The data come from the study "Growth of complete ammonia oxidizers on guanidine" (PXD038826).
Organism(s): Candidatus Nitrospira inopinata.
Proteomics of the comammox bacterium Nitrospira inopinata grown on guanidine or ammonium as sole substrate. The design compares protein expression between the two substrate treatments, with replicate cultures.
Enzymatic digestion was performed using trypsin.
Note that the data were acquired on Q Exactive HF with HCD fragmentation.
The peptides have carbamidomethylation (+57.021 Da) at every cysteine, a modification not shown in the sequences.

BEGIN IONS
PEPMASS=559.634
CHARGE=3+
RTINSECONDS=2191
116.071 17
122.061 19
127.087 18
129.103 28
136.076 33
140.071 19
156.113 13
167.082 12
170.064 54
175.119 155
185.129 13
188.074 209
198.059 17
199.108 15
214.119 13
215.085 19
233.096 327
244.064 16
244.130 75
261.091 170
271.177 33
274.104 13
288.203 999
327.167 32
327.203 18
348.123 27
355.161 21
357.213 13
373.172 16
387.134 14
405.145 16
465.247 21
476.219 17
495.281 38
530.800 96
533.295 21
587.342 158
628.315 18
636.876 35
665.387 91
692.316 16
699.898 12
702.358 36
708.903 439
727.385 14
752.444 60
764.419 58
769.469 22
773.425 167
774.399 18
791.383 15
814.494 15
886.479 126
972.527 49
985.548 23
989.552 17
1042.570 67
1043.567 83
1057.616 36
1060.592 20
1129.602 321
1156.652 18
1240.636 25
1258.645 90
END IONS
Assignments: 288.20 is y2; 708.90 is y13^2; 233.10 is a2; 261.09 is b2; 773.43 is y14^2; 587.34 is y10^2; 175.12 is y1; 530.80 is y9^2; 665.39 is y12^2; 1043.57 is y9-17; 244.13 is internal SGV; 752.44 is y6-17; 764.42 is y14-18^2; 972.53 is y8-17; 495.28 is y8^2; 636.88 is y11^2; 271.18 is y2-17; 136.08 is immonium Y; 348.12 is b3; 769.47 is y6; 1060.59 is y9; 1156.65 is y10-17; 989.55 is y8; 373.17 is internal ESGV; 405.15 is b4; 387.13 is b4-18; 274.10 is internal ESG; 357.21 is internal SGVI; 185.13 is internal IA; 699.90 is y13-18^2
Possible sequences:
* MESGVIAGYPLRDIR	confident, 99%
Modified residues: none | Formula: C73H121N21O22S | Calculated mass: 1675.8716 Da | Matched intensity: 70% | Backbone bonds with an ion: 10 of 14 | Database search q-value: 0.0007 | Observed mass: 1675.880 Da | Order taken from the database: G8-Y9, P10-D13